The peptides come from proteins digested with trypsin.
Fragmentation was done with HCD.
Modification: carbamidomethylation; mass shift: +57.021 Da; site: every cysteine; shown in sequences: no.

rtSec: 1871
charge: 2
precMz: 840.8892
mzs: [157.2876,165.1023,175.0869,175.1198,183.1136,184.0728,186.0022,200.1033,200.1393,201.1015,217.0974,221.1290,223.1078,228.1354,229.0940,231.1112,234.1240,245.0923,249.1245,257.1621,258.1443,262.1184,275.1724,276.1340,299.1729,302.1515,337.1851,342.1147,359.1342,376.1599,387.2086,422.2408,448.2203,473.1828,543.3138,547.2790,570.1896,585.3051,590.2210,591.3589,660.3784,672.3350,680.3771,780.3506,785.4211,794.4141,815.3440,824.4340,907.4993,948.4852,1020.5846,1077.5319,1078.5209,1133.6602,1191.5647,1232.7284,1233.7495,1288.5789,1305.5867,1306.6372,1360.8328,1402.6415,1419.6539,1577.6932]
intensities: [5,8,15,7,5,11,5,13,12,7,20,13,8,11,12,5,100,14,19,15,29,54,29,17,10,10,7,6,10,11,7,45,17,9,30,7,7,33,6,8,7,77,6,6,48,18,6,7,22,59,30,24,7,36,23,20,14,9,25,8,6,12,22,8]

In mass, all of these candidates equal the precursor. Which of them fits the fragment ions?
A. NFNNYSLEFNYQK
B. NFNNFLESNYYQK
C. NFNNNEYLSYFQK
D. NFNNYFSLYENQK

NFNNNEYLSYFQK (C).

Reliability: 0.99
Assignments: 229.09 [int NN], 234.12 [a2], 245.09 [b2-17], 257.16 [y2-18], 258.14 [y2-17], 262.12 [b2], 275.17 [y2], 276.13 [int FQ], 359.13 [b3-17], 376.16 [b3], 422.24 [y3], 473.18 [b4-17], 585.31 [y4], 672.34 [y5], 785.42 [y6], 948.49 [y7], 1077.53 [y8], 1191.56 [y9], 1288.58 [y10-17], 1402.64 [y11-17], 1419.65 [y11]
Likely co-fragmented peptide: FTAQVIILNHPGEIK (2+), giving 249.12 [b2], 448.22 [b4], 543.31 [y5], 680.38 [y6], 794.41 [y7], 907.50 [y8], 1020.58 [y9]